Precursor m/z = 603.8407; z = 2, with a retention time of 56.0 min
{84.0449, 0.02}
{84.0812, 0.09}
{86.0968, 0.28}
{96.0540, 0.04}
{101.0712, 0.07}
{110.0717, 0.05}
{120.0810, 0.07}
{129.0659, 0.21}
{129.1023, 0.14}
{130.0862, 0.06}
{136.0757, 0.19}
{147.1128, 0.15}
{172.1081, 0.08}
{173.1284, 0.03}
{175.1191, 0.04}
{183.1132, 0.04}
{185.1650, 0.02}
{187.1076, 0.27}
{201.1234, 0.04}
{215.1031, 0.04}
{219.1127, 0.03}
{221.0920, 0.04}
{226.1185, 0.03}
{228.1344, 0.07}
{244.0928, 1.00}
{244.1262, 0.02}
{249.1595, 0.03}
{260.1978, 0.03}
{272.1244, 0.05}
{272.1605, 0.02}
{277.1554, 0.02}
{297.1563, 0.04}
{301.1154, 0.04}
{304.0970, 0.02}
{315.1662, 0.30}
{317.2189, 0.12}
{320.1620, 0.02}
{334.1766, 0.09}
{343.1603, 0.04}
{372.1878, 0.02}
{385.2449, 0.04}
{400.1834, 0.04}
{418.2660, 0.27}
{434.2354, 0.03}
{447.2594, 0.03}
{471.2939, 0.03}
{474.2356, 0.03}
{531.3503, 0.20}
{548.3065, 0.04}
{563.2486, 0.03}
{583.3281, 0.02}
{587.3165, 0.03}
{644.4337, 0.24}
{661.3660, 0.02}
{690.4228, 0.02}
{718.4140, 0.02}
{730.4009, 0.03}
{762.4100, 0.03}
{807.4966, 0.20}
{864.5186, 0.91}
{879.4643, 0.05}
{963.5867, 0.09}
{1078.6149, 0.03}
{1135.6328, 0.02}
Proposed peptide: AGDVGYLITGIK
Certainty: 99%
PTMs: none
Elemental formula: C55H91N13O17
Share of listed intensity explained: 84%
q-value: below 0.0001
Assignments:
- 147.11: y1
- 260.20: y2
- 317.22: y3
- 418.27: y4
- 531.35: y5
- 644.43: y6
- 807.50: y7
- 864.52: y8
- 963.59: y9
- 1078.61: y10
- 1135.63: y11
- 129.07: b2
- 244.09: b3
- 343.16: b4
- 400.18: b5
- 563.25: b6
- 129.10: y1-H2O
- 130.09: y1-NH3
- 101.07: a2
- 315.17: a4
- 372.19: a5
- 187.11: internal DV-CO
- 215.10: internal DV
- 221.09: internal GY
- 249.16: internal YL-CO
- 272.12: internal GDV
- 272.16: internal ITG
- 277.16: internal YL
- 320.16: internal VGY
- 334.18: internal GYL
- 385.24: internal LITG
- 447.26: internal GYLI
- 84.08: immonium K-NH3
- 86.10: immonium L/I
- 136.08: immonium Y

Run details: The biological source of the sample is Maribacter sp. MAR_2009_72. Experimental condition: strain: MAR_2009_72 (DSM 29384); material: cells; medium: HaHa_100V with 0.3 g/L casamino acids; treatment: galactose; dose: 2 g/L; time: harvest at OD600 0.25. Proteins were cut into peptides with trypsin. The fragmentation method was HCD, and the measurements were made on Q Exactive HF.